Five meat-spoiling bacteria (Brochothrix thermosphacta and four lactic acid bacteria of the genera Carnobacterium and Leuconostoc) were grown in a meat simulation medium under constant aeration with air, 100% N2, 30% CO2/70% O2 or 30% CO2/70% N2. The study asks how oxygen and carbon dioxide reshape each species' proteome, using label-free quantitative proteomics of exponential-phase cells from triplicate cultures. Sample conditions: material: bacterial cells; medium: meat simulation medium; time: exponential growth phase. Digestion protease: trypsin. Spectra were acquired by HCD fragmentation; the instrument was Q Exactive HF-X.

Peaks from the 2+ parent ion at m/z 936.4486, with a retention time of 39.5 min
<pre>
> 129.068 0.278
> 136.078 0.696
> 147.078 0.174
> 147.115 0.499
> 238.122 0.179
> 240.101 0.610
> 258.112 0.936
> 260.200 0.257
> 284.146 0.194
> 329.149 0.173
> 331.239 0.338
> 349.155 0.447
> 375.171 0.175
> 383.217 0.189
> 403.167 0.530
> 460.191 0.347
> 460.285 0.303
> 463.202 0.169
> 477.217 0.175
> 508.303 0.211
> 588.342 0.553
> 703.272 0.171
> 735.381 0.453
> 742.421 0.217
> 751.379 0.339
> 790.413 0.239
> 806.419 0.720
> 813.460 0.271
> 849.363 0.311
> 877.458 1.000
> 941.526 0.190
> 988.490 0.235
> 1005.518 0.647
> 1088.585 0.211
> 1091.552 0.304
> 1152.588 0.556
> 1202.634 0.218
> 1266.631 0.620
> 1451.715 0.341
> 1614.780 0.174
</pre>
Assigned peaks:
- 129.068: int GA
- 136.078: Imm-Y
- 147.115: y1
- 240.101: b2-H2O
- 258.112: b2
- 260.200: y2
- 329.149: int GAEA
- 331.239: y3
- 349.155: int QYG
- 403.167: b3-H2O
- 460.191: b4-H2O
- 460.285: y4
- 463.202: int YGQN
- 477.217: int QYGQ
- 588.342: y6
- 703.272: b6-NH3
- 735.381: y7
- 742.421: y8-CH4SO
- 806.419: y8
- 813.460: y9-CH4SO
- 849.363: b7-H2O
- 877.458: y9
- 988.490: y10-NH3
- 1005.518: y10
- 1088.585: y11-CH4SO
- 1152.588: y11
- 1202.634: y12-CH4SO
- 1266.631: y12
- 1451.715: y14
- 1614.780: y15
Peptide candidates:
1) EQYGQNFQAAM[Oxidation]GAEAIK	99%
Modifications: oxidation on M11
Elemental formula: C80H122N22O28S
Theoretical neutral mass: 1870.8520 Da
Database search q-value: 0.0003
Taxon: Carnobacterium divergens
Order taken from the database: E1-Q2, G4-Q5, G12-A13